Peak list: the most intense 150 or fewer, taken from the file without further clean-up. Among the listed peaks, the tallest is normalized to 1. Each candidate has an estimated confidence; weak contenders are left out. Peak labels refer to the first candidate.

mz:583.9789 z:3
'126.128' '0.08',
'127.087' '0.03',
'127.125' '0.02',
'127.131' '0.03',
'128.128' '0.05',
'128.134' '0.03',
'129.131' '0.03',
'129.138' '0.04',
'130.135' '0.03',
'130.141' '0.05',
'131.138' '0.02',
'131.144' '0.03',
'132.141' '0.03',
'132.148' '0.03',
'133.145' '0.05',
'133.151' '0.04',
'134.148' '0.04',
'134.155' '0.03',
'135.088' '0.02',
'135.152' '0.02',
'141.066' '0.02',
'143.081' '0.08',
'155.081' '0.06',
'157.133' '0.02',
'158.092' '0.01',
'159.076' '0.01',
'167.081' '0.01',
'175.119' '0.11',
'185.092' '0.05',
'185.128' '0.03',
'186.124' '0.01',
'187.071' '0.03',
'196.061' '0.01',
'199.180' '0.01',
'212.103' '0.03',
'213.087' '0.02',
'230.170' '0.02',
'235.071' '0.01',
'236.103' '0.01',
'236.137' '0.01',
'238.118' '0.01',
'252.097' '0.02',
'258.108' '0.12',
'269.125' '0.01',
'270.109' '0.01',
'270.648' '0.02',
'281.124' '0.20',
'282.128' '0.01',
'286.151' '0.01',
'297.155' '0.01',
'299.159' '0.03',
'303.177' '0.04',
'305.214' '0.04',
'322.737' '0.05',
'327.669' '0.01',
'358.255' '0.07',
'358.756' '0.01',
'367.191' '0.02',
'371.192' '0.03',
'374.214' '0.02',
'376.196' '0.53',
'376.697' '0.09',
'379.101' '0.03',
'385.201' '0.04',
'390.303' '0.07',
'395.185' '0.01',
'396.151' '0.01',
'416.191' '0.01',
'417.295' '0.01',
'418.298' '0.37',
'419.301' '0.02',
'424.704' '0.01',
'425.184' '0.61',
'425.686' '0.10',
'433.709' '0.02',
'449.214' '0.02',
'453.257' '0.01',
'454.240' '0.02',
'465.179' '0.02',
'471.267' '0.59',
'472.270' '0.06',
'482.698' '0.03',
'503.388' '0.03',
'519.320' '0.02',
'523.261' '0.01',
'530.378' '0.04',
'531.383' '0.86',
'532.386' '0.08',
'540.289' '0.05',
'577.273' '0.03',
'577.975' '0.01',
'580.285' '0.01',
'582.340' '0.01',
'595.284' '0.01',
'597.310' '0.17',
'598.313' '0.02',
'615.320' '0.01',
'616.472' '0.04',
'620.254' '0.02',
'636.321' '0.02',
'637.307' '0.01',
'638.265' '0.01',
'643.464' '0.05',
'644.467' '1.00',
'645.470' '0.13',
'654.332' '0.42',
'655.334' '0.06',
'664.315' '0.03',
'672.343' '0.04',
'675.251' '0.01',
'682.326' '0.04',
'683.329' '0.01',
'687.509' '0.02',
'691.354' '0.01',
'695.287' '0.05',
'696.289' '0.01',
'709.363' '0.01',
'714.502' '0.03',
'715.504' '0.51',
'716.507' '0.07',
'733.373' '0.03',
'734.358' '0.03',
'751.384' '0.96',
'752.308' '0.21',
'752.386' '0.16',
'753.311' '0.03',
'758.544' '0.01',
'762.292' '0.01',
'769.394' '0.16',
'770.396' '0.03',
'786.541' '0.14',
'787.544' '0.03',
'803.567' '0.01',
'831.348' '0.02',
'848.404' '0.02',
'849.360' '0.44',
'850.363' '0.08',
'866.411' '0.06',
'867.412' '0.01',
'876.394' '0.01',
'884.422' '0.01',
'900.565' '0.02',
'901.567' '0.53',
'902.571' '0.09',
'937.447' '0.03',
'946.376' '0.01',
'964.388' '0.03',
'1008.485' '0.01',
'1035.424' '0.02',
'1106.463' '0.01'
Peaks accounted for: b3+ 644.47, y8-H3PO4+ 751.38, b2+ 531.38, y8++ 425.18, y4+ 471.27, y8-H3PO4++ 376.20, b6+ 901.57, b4+ 715.50, y8+ 849.36, y7-H3PO4+ 654.33, b1+ 418.30, y7+ 752.31, y6-H3PO4+ 597.31, y8-H3PO4+ isotope 752.39, b5+ 786.54, b3+ isotope 645.47, int(AAD) 258.11, y1+ 175.12, y8++ isotope 425.69, y8-H3PO4++ isotope 376.70, b6+ isotope 902.57, y8+ isotope 850.36, b2+ isotope 532.39, reporter 126.13, int(AA) 143.08, b4+ isotope 716.51, a1+ 390.30, y9-H3PO4+ 866.41, y7-H3PO4+ isotope 655.33, int(PG) 155.08, y4+ isotope 472.27, y5-H3PO4+ 540.29, int(DP-CO) 185.09, y6+ 695.29, reporter 130.14, reporter 128.13, reporter 133.15, reporter 129.14, a3+ 616.47, y2+ 303.18, reporter 134.15, tag ion 305.21, reporter 133.15, reporter 129.13, reporter 130.14, y10-H3PO4+ 937.45, y9++ 482.70, int(PGGS[Phospho]) 379.10, int(PG-CO) 127.09, a2+ 503.39, y9+ 964.39, reporter 132.15, reporter 128.13, int(PGG) 212.10, reporter 132.14, y7+ isotope 753.31, reporter 131.14, y6-H3PO4++ 299.16, reporter 134.16, reporter 127.13, int(LA) 185.13, b5+ isotope 787.54, int(AD) 187.07, int(LAAD) 371.19, reporter 127.13, y4-NH3+ 454.24, y9-H3PO4++ 433.71, y6-H3PO4+ isotope 598.31, y8-H2O+ 831.35, reporter 135.15, reporter 131.14, a4+ 687.51, y10+ 1035.42, y3+ 374.21, int(DP) 213.09, int(LA-CO) 157.13, y5-H2O+ 620.25, b1+ isotope 419.30, y5-H3PO4++ 270.65, int(DPG) 270.11, int(PAQ) 297.16, y9-H3PO4+ isotope 867.41, y1-NH3+ 158.09, y2-NH3+ 286.15, int(AD-CO) 159.08, a5+ 758.54, y5+ 638.27, y4-H2O+ 453.26, y9-H2O+ 946.38, y6+ isotope 696.29, y11-H3PO4+ 1008.49, p-H2O+++ 577.98, y4++ 236.14, y11+ 1106.46, y7-H3PO4++ 327.67
Best candidate: [TMTpro]-LLLAADPGGS[Phospho]PAQR (firm)
PTMs: a TMTpro tag on the N-terminus and phosphorylation on S10; Monoisotopic mass: 1748.9147 Da; Bonds covered: 13 of 13; Protein match: Alpha-tubulin N-acetyltransferase 1 (ATAT1, Q5SQI0)

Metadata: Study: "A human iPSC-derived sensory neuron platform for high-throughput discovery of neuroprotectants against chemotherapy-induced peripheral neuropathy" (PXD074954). Sample source (organism): Homo sapiens. Proteins were proteolysed with trypsin. Fragmentation: HCD; instrument: Orbitrap Ascend.